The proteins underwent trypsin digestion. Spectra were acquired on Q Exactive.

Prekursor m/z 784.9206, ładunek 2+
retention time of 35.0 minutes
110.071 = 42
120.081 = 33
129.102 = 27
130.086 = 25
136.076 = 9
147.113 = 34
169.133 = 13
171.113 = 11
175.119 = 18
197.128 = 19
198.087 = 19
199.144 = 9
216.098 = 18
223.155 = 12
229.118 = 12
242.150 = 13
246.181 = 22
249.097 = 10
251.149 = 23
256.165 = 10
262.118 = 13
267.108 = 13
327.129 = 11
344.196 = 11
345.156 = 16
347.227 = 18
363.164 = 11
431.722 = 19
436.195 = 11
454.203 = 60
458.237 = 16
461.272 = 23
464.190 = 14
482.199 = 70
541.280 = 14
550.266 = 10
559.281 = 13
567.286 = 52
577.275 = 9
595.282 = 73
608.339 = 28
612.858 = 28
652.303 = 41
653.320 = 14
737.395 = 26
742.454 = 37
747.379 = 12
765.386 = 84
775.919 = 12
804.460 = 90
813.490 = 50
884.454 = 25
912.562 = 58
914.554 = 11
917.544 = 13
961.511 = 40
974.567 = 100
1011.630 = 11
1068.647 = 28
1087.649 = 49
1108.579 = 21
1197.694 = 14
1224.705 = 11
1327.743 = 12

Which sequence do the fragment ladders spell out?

From precursor m/z 784.9206 and charge 2+, the neutral mass comes to 1567.827 Da.

y ions, from the C-terminus, starting at water plus a proton (19.018):
y1 147.113: +128.095 = K
y2 246.181: +99.068 = V
y3 347.227: +101.046 = T
y4 461.272: +114.045 = N
y5 608.339: +147.067 = F
y7 804.460: +196.121 = tentatively P + V, order unknown
y8 917.544: +113.084 = L/I
y9 974.567: +57.023 = G
y10 1087.649: +113.082 = L/I
y11 1224.705: +137.056 = H
Gap between the last y ion and the whole peptide (MH+): 344.13 = unidentified residues

The b series is read from the N-terminus and starts from a proton (1.007):
b ion 216.098: +215.091 = tentatively N + T, or Q + S, order unknown
b ion 482.199: +266.101 = tentatively E + H, order unknown
b ion 595.282: +113.083 = L/I
b ion 652.303: +57.021 = G
b ion 765.386: +113.083 = L/I
b ion 961.511: +196.125 = tentatively P + V, order unknown
b ion 1108.579: +147.068 = F

Joining the ladders at b 216.098 and y 1224.705: 129.04 = E

These singly charged ions give only part of the sequence: [gap 215.091]EHLGL[gap 196.125]FNTVK. Read L as L or I.

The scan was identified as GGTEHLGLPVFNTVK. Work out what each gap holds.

Gap 215.091 -> GGT (215.091)
Gap 196.125 -> PV (196.121)
The peptide's calculated mass is 1567.836 Da.

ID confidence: 90%
Marked peaks:
- 974.567: y9
- 804.460: y7
- 765.386: b8
- 595.282: b6
- 482.199: b5
- 454.203: a5
- 567.286: a6
- 1087.649: y10
- 110.071: immonium H
- 652.303: b7
- 961.511: b10
- 147.113: y1
- 120.081: immonium F
- 608.339: y5
- 612.858: y11 2+
- 129.102: y1-H2O
- 737.395: a8
- 130.086: y1-NH3
- 251.149: internal HL
- 461.272: y4
- 246.181: y2
- 1108.579: b11
- 198.087: b3-H2O
- 197.128: internal PV
- 431.722: b9 2+
- 216.098: b3
- 347.227: y3
- 345.156: internal FNT-H2O
- 458.237: internal PVFN
- 464.190: b5-H2O
- 267.108: internal EH
- 917.544: y8
- 169.133: internal PV-CO
- 262.118: internal FN
- 775.919: parent-H2O 2+
- 223.155: internal HL-CO
- 747.379: b8-H2O
- 344.196: internal PVF
- 327.129: b4-H2O
- 1224.705: y11
- 363.164: internal FNT
- 171.113: internal LG
- 249.097: internal EH-H2O
- 577.275: b6-H2O